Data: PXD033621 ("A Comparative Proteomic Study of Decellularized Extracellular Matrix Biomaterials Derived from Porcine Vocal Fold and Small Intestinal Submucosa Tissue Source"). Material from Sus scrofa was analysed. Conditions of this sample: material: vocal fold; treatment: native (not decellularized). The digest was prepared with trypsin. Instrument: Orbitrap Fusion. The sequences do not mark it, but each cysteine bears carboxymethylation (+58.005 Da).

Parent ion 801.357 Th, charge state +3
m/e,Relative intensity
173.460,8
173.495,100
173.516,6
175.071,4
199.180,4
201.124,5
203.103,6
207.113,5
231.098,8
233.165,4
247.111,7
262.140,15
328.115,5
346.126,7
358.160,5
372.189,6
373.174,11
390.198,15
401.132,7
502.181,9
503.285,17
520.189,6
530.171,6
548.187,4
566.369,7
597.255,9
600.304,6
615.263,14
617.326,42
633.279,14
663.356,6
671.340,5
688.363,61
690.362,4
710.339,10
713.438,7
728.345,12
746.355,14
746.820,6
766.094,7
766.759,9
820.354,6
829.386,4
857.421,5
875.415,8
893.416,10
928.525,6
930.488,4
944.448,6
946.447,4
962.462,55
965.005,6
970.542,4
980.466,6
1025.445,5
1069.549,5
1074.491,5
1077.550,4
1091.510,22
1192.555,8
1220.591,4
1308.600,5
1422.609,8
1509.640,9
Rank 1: SSTEDLLFSDDTECLANLQDK
How sure: firm, 99%
Modifications: only the fixed ones
Molecular formula: C99H156N24O43S
Calculated mass: 2401.0479 Da
Backbone bonds with an ion: 14 of 20
Precursor neutral mass: 2401.049 Da
Residues whose order the peaks leave open: T3-D5, C14-L15, D20-K21
Fragment ions:
b2	175.071
internal-TE-CO	203.103
internal-TE	231.098
y2	262.140
internal-TED-H2O	328.115
internal-TED	346.126
internal-EDL	358.160
y3-H2O	372.189
y3-NH3	373.174
y3	390.198
b5-H2O	502.181
y4	503.285
b5	520.189
y5-NH3	600.304
b6-H2O	615.263
y5	617.326
b6	633.279
y6-NH3	671.340
y6	688.363
b7-H2O	728.345
b7	746.355
y14-NH3(2+)	820.354
b8-H2O	875.415
b8	893.416
y8-H2O	944.448
y8	962.462
b9	980.466
y9-NH3	1074.491
y9	1091.510
y10	1192.555
y12	1422.609
y13	1509.640